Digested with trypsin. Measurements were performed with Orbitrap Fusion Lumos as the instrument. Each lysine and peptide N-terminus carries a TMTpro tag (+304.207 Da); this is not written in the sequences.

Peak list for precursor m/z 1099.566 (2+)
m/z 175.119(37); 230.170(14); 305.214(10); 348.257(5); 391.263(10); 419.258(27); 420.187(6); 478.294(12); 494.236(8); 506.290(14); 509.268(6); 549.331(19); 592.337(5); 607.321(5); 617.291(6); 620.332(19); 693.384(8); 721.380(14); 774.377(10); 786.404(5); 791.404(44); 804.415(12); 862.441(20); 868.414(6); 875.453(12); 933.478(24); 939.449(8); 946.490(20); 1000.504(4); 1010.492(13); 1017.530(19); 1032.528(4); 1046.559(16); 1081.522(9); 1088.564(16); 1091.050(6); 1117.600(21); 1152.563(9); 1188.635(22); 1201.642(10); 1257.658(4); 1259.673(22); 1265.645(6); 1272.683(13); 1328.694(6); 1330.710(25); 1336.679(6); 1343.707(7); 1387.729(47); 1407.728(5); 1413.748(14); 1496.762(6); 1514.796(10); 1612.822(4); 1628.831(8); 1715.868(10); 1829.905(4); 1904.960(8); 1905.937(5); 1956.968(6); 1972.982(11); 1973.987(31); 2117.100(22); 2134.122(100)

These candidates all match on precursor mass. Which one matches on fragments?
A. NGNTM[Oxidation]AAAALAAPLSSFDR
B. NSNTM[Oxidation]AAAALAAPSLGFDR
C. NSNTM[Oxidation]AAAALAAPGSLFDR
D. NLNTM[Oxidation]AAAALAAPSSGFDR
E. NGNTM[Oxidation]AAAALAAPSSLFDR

The answer is NSNTM[Oxidation]AAAALAAPSLGFDR, option B. Matched b and y ions: 2 for A, 23 for B, 21 for C, 3 for D and 2 for E.

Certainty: 99%
Annotated peaks: [(175.12, "y(1)"), (305.21, "cleaved tag"), (391.26, "a(1)"), (419.26, "b(1)"), (420.19, "y(3)-NH3"), (478.29, "a(2)"), (494.24, "y(4)"), (506.29, "b(2)"), (592.34, "a(3)"), (607.32, "y(5)"), (617.29, "internal PSLGFD"), (620.33, "b(3)"), (693.38, "a(4)"), (721.38, "b(4)"), (774.38, "y(7)-NH3"), (791.40, "y(7)"), (804.42, "b(5)-CH4SO"), (862.44, "y(8)"), (868.41, "b(5)"), (875.45, "b(6)-CH4SO"), (933.48, "y(9)"), (939.45, "b(6)"), (946.49, "b(7)-CH4SO"), (1010.49, "b(7)"), (1017.53, "b(8)-CH4SO"), (1046.56, "y(10)"), (1081.52, "b(8)"), (1088.56, "b(9)-CH4SO"), (1091.05, "precursor-NH3^2"), (1117.60, "y(11)"), (1152.56, "b(9)"), (1188.64, "y(12)"), (1201.64, "b(10)-CH4SO"), (1259.67, "y(13)"), (1265.65, "b(10)"), (1272.68, "b(11)-CH4SO"), (1330.71, "y(14)"), (1336.68, "b(11)"), (1407.73, "b(12)"), (1413.75, "y(15)-CH4SO"), (1514.80, "y(16)-CH4SO"), (1628.83, "y(17)-CH4SO"), (1715.87, "y(18)-CH4SO")]